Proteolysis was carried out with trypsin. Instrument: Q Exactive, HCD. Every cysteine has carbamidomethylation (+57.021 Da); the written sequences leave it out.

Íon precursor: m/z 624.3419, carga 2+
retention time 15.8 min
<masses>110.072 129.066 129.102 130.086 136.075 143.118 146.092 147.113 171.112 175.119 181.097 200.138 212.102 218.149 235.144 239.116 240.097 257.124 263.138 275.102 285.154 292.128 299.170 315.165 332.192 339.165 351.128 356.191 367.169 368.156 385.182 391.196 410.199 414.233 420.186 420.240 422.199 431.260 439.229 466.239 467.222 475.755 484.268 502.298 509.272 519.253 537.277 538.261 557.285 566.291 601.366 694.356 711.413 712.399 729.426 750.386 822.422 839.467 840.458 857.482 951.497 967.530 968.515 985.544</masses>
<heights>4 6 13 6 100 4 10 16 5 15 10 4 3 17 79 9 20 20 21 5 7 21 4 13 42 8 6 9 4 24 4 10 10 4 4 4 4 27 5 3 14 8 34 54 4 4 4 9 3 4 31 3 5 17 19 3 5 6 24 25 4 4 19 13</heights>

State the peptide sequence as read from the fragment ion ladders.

Precursor at m/z 624.3419 and 2+, hence neutral mass 1246.669 Da.

y ions in order from the C-terminus, measured from water plus a proton (19.018):
y1 147.113: +128.095 = K
y2 218.149: +71.036 = A
y3 332.192: +114.043 = N
y4 431.260: +99.068 = V
y5 502.298: +71.038 = A
y6 601.366: +99.068 = V
y7 729.426: +128.060 = Q
y8 857.482: +128.056 = Q
y9 985.544: +128.062 = Q
Subtracting the last y ion from MH+: 262.13 = possibly V + Y

Reading the b ions from the N-terminus, with a proton (1.007) as the start:
b2 263.138: +262.131 = possibly V + Y
b3 391.196: +128.058 = Q
b4 519.253: +128.057 = Q

Partial sequence: <262.131>QQQVAVNAK.

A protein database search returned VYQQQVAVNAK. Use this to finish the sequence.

- VY: calculated 262.132, observed 262.131
Its calculated mass is 1246.667 Da, and the precursor gives 1246.669.

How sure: almost certain, 99%
Peaks accounted for: 129.102 y1-H2O, 130.086 y1-NH3, 136.075 imm(Y), 143.118 int(VA-CO), 147.113 y1, 171.112 int(VA), 200.138 y2-H2O, 218.149 y2, 235.144 a2, 257.124 int(QQ), 263.138 b2, 285.154 int(AVN), 292.128 int(YQ), 299.170 int(QVA), 315.165 y3-NH3, 332.192 y3, 356.191 int(QQV), 385.182 int(QQQ), 391.196 b3, 414.233 y4-NH3, 420.186 int(YQQ), 431.260 y4, 502.298 y5, 519.253 b4, 566.291 y10-NH3²⁺, 601.366 y6, 712.399 y7-NH3, 729.426 y7, 840.458 y8-NH3, 857.482 y8, 968.515 y9-NH3, 985.544 y9